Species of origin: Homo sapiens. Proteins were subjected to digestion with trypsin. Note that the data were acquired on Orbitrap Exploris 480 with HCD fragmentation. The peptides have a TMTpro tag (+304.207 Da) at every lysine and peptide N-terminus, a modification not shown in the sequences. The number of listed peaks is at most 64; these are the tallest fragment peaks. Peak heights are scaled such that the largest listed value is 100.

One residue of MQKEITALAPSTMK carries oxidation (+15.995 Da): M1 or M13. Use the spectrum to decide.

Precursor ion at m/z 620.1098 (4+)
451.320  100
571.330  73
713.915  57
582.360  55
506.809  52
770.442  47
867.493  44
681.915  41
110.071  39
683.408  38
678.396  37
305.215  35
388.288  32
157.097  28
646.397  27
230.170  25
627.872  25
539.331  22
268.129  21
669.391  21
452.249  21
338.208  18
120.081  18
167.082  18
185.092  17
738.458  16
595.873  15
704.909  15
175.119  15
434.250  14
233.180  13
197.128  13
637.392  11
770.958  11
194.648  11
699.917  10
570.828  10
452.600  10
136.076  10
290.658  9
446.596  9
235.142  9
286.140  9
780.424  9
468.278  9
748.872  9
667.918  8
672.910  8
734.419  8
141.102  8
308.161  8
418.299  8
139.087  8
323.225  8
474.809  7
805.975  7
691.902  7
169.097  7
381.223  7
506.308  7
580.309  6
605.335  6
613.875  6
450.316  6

b4^2+ at 571.330, y2 at 582.360 and b7^2+ at 713.915 can be explained by M1 but not by M13. The location is M1: M(+15.99)QKEITALAPSTMK.

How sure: 99%
Fragment assignments: 451.320 = y1, 571.330 = b4^2+, 713.915 = b7^2+, 582.360 = y2, 506.809 = b3^2+, 770.442 = y4, 867.493 = y5, 683.408 = y3, 678.396 = b6^2+, 305.215 = intact tag, 157.097 = internal PS-CO, 627.872 = b5^2+, 268.129 = internal PST-H2O, 669.391 = b6-H2O^2+, 452.249 = b1, 167.082 = internal PS-H2O, 185.092 = internal PS, 704.909 = b7-H2O^2+, 434.250 = y5^2+, 286.140 = internal PST, 141.102 = internal AP-CO, 805.975 = b9^2+, 169.097 = internal AP, 580.309 = b2